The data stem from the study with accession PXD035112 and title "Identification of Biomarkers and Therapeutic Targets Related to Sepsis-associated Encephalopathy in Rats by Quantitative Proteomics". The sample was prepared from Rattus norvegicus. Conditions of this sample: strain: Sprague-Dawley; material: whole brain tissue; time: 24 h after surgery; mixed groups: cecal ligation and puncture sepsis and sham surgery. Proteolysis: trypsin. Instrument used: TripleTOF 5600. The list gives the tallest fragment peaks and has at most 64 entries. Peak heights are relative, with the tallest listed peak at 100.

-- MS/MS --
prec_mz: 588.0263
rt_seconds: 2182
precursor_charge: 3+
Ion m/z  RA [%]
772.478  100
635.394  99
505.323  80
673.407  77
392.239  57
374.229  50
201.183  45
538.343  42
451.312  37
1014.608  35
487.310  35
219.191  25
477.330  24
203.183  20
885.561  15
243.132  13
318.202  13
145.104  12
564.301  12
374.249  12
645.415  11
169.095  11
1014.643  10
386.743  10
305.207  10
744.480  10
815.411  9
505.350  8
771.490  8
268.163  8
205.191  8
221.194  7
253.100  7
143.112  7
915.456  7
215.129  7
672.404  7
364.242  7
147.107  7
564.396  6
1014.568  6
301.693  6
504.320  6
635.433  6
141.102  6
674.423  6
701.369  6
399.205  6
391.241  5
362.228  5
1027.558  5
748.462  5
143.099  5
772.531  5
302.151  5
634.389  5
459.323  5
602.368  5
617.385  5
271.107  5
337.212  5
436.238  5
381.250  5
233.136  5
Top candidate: [iTRAQ8plex]-SIPAVLEIPSK[iTRAQ8plex]
Posterior probability: 0.99
Other candidates: none found
Molecular formula: C67[13C]14H140N18[15N]2O22
Explained intensity: 64%
Measured neutral mass: 1761.057 Da
Stretches of unproven order: none
Explained peaks: 141.102: internal-PA-CO, 169.095: internal-PA, 243.132: internal-LE, 268.163: internal-PAV, 305.207: whole tag, 318.202: y3^2, 364.242: a1, 392.239: b1, 451.312: y1, 477.330: a2, 487.310: b2-H2O, 505.323: b2, 538.343: y2, 602.368: b3, 617.385: y3-H2O, 635.394: y3, 645.415: a4, 673.407: b4, 744.480: a5, 772.478: b5, 885.561: b6, 1014.608: b7